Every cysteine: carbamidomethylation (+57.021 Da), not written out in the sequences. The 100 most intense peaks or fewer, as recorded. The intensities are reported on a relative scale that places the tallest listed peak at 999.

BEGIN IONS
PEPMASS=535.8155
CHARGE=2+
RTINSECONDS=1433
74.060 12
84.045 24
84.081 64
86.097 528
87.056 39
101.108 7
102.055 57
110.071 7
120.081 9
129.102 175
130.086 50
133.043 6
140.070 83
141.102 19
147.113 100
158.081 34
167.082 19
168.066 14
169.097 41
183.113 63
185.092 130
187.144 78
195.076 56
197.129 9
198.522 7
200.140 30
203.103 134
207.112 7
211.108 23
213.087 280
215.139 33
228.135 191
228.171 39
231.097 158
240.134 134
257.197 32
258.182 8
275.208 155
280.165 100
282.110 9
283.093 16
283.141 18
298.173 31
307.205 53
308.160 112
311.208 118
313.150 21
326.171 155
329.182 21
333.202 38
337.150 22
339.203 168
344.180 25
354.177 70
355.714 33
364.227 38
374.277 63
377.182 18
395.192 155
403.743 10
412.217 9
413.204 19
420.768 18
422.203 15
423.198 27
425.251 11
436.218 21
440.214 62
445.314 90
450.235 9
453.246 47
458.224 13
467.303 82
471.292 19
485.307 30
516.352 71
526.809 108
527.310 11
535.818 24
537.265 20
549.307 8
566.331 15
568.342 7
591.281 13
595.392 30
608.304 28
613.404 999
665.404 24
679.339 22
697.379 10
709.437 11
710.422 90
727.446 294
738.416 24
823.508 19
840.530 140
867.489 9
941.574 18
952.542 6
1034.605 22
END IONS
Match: ETLNPAAVKK
Posterior probability: 0.99
Modified residues: none
Formula: C47H83N13O15
Mass error: +3.1 ppm
Backbone bonds with an ion: 9 of 9
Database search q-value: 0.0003
Protein match: PH domain-containing protein (SMACR_00211, A0A8S9A1B3)
Position in protein: 225-234
Protein's organism: Sordaria macrospora
Precursor neutral mass: 1069.616 Da
Termini: one end was not made by the enzyme
Stretches of unproven order: none
What each peak is:
- imm. T, 74.060
- imm. E-H2O, 84.045
- imm. K-NH3, 84.081
- imm. L/I, 86.097
- imm. N, 87.056
- imm. K, 101.108
- a1, 102.055
- y1-H2O, 129.102
- y1-NH3, 130.086
- int(PA-CO), 141.102
- y1, 147.113
- int(PA), 169.097
- int(TL-CO), 187.144
- int(TL-H2O), 197.129
- int(LN-CO), 200.140
- a2, 203.103
- b2-H2O, 213.087
- int(TL), 215.139
- int(LN), 228.135
- int(VK), 228.171
- b2, 231.097
- int(PAA), 240.134
- y2-H2O, 257.197
- y2-NH3, 258.182
- y2, 275.208
- int(NPA), 283.141
- y6^2, 307.205
- b3-H2O, 326.171
- int(TLN), 329.182
- int(PAAV), 339.203
- b3, 344.180
- int(NPAA), 354.177
- y7-NH3^2, 355.714
- y7^2, 364.227
- y3, 374.277
- y8^2, 420.768
- b4-H2O, 440.214
- y4, 445.314
- b4, 458.224
- y9^2, 471.292
- y5, 516.352
- precursor-H2O^2, 526.809
- precursor-H2O^2 13C, 527.310
- precursor^2, 535.818
- b6-H2O, 608.304
- y6, 613.404
- b7-H2O, 679.339
- y7-NH3, 710.422
- y7, 727.446
- y8-NH3, 823.508
- y8, 840.530
- y9, 941.574

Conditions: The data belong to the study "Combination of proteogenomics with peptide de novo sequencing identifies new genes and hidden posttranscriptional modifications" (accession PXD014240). Source species: Sordaria macrospora. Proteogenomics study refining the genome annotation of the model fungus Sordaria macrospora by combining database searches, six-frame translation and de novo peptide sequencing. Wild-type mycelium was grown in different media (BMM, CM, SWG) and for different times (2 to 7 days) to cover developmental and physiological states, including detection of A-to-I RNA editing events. enzyme=trypsin.